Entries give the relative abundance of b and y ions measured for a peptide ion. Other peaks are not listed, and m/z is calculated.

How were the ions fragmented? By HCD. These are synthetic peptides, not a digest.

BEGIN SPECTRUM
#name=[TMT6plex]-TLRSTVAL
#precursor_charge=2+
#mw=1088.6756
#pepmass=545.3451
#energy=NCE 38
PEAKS
{132.102, 443} [y1+] | {203.139, 629} [y2+] | {331.218, 186} [b1+] | {344.221, 165} [b4++] | {394.745, 454} [b5++]
{444.279, 649} [b6++] | {479.798, 1000} [b7++] | {646.388, 82} [y6+] | {759.472, 144} [y7+] | {788.483, 72} [b5+]
{887.551, 206} [b6+] | {958.588, 62} [b7+]
END SPECTRUM

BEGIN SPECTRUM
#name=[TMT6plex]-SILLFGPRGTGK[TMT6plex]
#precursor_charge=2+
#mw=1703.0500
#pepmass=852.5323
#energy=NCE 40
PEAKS
{317.202, 700} [b1+] | {376.276, 200} [y1+] | {422.764, 40} [y6++] | {430.286, 710} [b2+] | {433.297, 140} [y2+]
{451.274, 60} [y7++] | {524.809, 50} [y8++] | {534.345, 70} [y3+] | {543.370, 1000} [b3+] | {557.353, 30} [b8++]
{581.351, 30} [y9++] | {591.366, 260} [y4+] | {637.893, 30} [y10++] | {656.454, 700} [b4+] | {664.898, 20} [b11++]
{694.435, 30} [y11++] | {803.523, 350} [b5+] | {844.520, 290} [y6+] | {860.544, 160} [b6+] | {901.542, 190} [y7+]
{1048.610, 240} [y8+] | {1113.698, 60} [b8+] | {1161.694, 210} [y9+] | {1170.720, 20} [b9+] | {1274.778, 200} [y10+]
{1328.789, 20} [b11+] | {1387.862, 70} [y11+]
END SPECTRUM

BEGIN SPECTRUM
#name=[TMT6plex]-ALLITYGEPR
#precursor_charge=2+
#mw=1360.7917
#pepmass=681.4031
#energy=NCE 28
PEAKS
{175.119, 40} [y1+] | {272.172, 1000} [y2+] | {301.207, 140} [b1+] | {414.291, 120} [b2+] | {458.236, 10} [y4+]
{527.375, 110} [b3+] | {621.299, 20} [y5+] | {640.460, 90} [b4+] | {722.347, 40} [y6+] | {741.507, 40} [b5+]
{835.431, 30} [y7+] | {904.570, 10} [b6+] | {948.515, 30} [y8+] | {961.592, 20} [b7+] | {1061.599, 30} [y9+]
{1090.635, 160} [b8+]
END SPECTRUM

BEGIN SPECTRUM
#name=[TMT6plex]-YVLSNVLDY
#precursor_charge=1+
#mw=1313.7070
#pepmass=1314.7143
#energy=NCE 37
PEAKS
{393.234, 1000} [b1+] | {492.302, 960} [b2+] | {605.386, 570} [b3+] | {692.418, 450} [b4+] | {806.461, 670} [b5+]
{905.529, 170} [b6+] | {1018.613, 30} [b7+] | {1133.640, 70} [b8+]
END SPECTRUM

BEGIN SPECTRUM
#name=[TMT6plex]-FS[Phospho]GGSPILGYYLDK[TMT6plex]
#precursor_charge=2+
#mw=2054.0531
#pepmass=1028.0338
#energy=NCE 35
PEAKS
{376.276, 1000} [y1+] | {377.239, 190} [b1+] | {491.303, 160} [y2+] | {544.237, 50} [b2+] | {604.387, 160} [y3+]
{658.280, 50} [b4+] | {745.312, 40} [b5+] | {767.450, 190} [y4+] | {930.513, 100} [y5+] | {955.449, 60} [b7+]
{987.535, 340} [y6+] | {1068.533, 50} [b8+] | {1100.619, 180} [y7+] | {1310.756, 280} [y9+] | {1397.788, 40} [y10+]
{1454.809, 30} [y11+] | {1511.831, 80} [y12+]
END SPECTRUM

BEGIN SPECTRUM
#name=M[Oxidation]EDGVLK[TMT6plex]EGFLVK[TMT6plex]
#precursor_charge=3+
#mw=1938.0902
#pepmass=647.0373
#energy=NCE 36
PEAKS
{277.085, 231} [b2+] | {376.276, 1000} [y1+] | {392.112, 173} [b3+] | {449.134, 192} [b4+] | {475.344, 711} [y2+]
{548.202, 58} [b5+] | {588.428, 500} [y3+] | {639.913, 654} [y7++] | {696.455, 711} [y8++] | {735.497, 212} [y4+]
{745.989, 115} [y9++] | {774.500, 481} [y10++] | {792.518, 442} [y5+] | {832.013, 308} [y11++] | {896.535, 77} [y12++]
{921.561, 231} [y6+]
END SPECTRUM

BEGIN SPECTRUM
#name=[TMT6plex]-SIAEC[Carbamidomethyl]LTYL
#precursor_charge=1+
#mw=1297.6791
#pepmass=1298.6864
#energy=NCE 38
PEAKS
{295.165, 20} [y2+] | {317.202, 1000} [b1+] | {430.286, 790} [b2+] | {501.323, 740} [b3+] | {630.366, 930} [b4+]
{790.397, 780} [b5+] | {903.481, 250} [b6+] | {1004.528, 120} [b7+]
END SPECTRUM